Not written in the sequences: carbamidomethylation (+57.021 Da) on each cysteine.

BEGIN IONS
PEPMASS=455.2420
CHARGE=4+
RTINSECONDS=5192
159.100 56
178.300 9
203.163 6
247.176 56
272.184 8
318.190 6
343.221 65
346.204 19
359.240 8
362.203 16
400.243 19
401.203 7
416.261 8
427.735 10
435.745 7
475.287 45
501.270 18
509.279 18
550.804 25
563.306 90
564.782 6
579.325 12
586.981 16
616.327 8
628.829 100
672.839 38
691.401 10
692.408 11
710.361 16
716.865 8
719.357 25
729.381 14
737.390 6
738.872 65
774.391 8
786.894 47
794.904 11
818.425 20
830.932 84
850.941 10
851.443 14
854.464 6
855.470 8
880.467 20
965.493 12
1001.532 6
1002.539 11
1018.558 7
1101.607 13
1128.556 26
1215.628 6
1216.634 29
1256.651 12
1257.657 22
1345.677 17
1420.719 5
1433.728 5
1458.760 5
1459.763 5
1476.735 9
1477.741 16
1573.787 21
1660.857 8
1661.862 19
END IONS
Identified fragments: 359.240 -> y3 +AIR, 416.261 -> y4 +G, 579.325 -> y5 +Y, 159.100 -> z1 +R, 272.184 -> z2 +I, 343.221 -> z3 +A, 400.243 -> z4 +G, 563.306 -> z5 +Y, 691.401 -> z6 +K, 346.204 -> z6++, 854.464 -> z7 +Y, 427.735 -> z7++, 1001.532 -> z8 +F, 501.270 -> z8++, 550.804 -> z9++ +V, 1215.628 -> z10 +D, 672.839 -> z11++ +E, 729.381 -> z12++ +I, 786.894 -> z13++ +D, 850.941 -> z14++ +K, 247.176 -> c2 +TK, 362.203 -> c3 +D, 475.287 -> c4 +I, 719.357 -> c6 +ED, 818.425 -> c7 +V, 965.493 -> c8 +F, 1128.556 -> c9 +Y, 564.782 -> c9++, 1256.651 -> c10 +K, 628.829 -> c10++, 710.361 -> c11++ +Y, 1476.735 -> c12 +G, 738.872 -> c12++, 774.391 -> c13++ +A, 1660.857 -> c14 +I, 830.932 -> c14++, 692.408 -> z6+H, 855.470 -> z7+H, 1002.539 -> z8+H, 1101.607 -> z9+H, 1216.634 -> z10+H, 1345.677 -> z11+H, 1458.760 -> z12+H, 1573.787 -> z13+H, 851.443 -> z14++ M+1, 1459.763 -> z12+H M+1, 1477.741 -> c12 M+1
Peptide call: TKDIEDVFYKYGAIR, probability 0.99
Theoretical neutral mass: 1816.9359 Da
Error: +1.6 ppm
From protein: Serine/arginine-rich splicing factor 1 (SRSF1, Q07955)
Position in protein: 29-43
Protein's organism: Homo sapiens

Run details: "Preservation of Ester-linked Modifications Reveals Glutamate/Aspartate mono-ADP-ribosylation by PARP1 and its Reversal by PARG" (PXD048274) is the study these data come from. The specimen is from Homo sapiens. Sample conditions: strain: U2OS; material: cells; genotype: HPF1 knockout; treatment: hydrogen peroxide; dose: 2 mM; time: 10 min; extract: whole cell lysate, mono-ADP-ribose peptide enrichment. Protease: trypsin. Acquisition details: instrument Orbitrap Fusion Lumos, fragmentation ETD.